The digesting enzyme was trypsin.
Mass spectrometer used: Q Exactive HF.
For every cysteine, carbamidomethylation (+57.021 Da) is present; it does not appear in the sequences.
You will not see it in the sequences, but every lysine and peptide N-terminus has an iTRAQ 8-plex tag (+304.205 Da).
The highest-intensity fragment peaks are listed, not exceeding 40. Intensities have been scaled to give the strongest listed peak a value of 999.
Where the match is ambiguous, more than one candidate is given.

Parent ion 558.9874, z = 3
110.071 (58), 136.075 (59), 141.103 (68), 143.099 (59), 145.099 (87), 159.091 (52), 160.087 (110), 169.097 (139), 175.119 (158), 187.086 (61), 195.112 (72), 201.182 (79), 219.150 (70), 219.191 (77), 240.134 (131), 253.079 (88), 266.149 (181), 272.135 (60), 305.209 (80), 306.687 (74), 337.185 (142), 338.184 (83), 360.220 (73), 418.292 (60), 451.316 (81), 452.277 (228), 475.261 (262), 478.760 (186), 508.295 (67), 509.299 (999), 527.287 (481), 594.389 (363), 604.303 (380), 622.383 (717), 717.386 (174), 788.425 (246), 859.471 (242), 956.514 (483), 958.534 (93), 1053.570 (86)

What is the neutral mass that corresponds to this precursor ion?
Using (m/z − 1.00728) × 3, the mass is 1673.940 Da.

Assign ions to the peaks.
[(175.119, "y_1 +R"), (475.261, "y_4 +SVN"), (604.303, "y_5 +E"), (717.386, "y_6 +I"), (788.425, "y_7 +A"), (956.514, "y_9 +PA"), (478.760, "y_9^2+"), (1053.570, "y_10 +P"), (527.287, "y_10^2+"), (452.277, "b_1 +F"), (509.299, "b_2 +G"), (622.383, "b_3 +I"), (272.135, "y_2-NH3"), (594.389, "a_3"), (141.103, "internal-PA-CO"), (169.097, "internal-PA"), (195.112, "internal-PP"), (240.134, "internal-PAA"), (266.149, "internal-PPA"), (337.185, "internal-PPAA")]

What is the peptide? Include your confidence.
FGIPPAAIESVNR (99%)

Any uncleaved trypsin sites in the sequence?
No.

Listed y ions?
y1, y4, y5, y6, y7, y9 and y10.

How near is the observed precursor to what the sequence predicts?
Calculation gives m/z 558.9875, hence an error of -0.2 ppm.

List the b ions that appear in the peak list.
b1, b2 and b3.